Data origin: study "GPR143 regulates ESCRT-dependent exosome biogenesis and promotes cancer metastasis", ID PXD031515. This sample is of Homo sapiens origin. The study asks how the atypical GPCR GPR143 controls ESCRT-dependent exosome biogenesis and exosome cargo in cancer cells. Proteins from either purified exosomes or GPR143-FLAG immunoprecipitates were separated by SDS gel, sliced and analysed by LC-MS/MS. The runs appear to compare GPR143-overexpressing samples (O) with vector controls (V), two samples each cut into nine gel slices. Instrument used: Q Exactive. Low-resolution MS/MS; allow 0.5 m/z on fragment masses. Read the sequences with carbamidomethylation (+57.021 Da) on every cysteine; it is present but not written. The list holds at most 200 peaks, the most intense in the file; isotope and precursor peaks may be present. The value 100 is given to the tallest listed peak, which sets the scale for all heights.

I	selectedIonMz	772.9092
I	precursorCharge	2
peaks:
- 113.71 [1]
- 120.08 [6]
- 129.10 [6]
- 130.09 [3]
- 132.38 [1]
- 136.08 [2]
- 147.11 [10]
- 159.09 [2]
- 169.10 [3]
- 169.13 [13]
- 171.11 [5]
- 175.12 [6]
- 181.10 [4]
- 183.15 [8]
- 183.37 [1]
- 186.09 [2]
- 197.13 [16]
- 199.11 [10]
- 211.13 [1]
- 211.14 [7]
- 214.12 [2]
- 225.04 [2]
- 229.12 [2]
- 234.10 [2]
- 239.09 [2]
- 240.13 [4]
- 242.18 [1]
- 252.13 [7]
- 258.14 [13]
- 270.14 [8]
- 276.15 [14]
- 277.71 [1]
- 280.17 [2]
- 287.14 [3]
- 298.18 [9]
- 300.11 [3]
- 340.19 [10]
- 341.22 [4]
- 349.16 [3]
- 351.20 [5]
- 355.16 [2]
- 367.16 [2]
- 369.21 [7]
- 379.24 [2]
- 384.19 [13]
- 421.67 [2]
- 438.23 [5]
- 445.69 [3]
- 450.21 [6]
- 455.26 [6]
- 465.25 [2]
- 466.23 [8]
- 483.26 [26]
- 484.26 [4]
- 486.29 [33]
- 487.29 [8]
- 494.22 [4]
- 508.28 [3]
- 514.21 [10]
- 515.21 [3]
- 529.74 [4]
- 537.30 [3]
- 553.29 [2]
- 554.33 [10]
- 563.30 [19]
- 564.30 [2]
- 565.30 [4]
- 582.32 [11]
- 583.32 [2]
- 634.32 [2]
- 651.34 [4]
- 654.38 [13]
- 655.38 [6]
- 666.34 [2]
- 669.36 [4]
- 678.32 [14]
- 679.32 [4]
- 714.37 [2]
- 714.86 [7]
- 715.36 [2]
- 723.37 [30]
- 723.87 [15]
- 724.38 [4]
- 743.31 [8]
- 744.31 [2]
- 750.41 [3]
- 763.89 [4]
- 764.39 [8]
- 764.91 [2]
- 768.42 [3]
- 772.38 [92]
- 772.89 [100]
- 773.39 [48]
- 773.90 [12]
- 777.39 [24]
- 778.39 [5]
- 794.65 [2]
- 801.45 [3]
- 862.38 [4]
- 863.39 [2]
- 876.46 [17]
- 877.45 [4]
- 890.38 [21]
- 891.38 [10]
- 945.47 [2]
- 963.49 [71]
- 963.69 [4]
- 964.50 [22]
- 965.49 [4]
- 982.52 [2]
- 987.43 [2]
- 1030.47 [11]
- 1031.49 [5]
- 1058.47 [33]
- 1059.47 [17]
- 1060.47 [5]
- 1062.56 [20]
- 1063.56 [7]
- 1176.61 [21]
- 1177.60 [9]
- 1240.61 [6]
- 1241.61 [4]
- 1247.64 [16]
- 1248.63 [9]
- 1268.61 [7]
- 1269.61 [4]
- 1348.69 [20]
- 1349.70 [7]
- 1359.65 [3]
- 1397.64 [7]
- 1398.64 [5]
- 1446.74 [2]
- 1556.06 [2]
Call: no reliable match
Measured neutral mass: 1543.804 Da